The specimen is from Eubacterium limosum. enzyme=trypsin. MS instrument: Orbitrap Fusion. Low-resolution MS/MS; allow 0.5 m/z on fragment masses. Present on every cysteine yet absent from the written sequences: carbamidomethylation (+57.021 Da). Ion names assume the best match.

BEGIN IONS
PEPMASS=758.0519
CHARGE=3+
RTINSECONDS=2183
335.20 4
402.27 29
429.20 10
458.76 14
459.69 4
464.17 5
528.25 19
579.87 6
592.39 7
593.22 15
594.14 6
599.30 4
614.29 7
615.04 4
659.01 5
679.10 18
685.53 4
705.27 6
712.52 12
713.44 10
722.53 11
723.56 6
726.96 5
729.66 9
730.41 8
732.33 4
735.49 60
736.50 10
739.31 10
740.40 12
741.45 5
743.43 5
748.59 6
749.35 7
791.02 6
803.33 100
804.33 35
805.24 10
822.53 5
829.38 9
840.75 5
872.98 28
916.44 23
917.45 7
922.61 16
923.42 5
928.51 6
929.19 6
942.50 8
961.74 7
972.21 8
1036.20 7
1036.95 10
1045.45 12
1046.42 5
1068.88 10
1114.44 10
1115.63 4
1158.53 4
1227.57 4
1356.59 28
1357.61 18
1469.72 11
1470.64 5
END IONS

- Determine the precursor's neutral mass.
  2271.134 Da, from (m/z − 1.00728) × 3.

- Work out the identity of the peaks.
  {"y2": 335.20, "y3": 464.17, "y4": 593.22, "y6": 803.33, "y6^2+": 402.27, "y7": 916.44, "y7^2+": 458.76, "y8": 1045.45, "y9": 1158.53, "y9^2+": 579.87, "y12^2+": 729.66, "y14^2+": 822.53, "y15^2+": 872.98, "y16^2+": 922.61, "y17^2+": 972.21, "y18^2+": 1036.95, "b4": 429.20, "b5": 528.25, "b11": 1114.44, "b12": 1227.57, "b12^2+": 614.29, "b13": 1356.59, "b13^2+": 679.10, "b14": 1469.72, "b14^2+": 735.49, "b7-H2O": 740.40, "a7": 730.41, "y4 13C": 594.14, "b7-H2O 13C": 741.45, "y6 13C": 804.33, "y7 13C": 917.45, "y8 13C": 1046.42, "b11 13C": 1115.63, "b13 13C": 1357.61, "b14 13C": 1470.64}

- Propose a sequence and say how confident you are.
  {"SIEVVTEGGEILELPIEECR": "99%"}

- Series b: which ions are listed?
  b4, b5, b11, b12, b13 and b14.

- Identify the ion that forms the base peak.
  You are looking at y6 at m/z 803.33, which corresponds to the last 6 residues (PIEECR), charge 1+.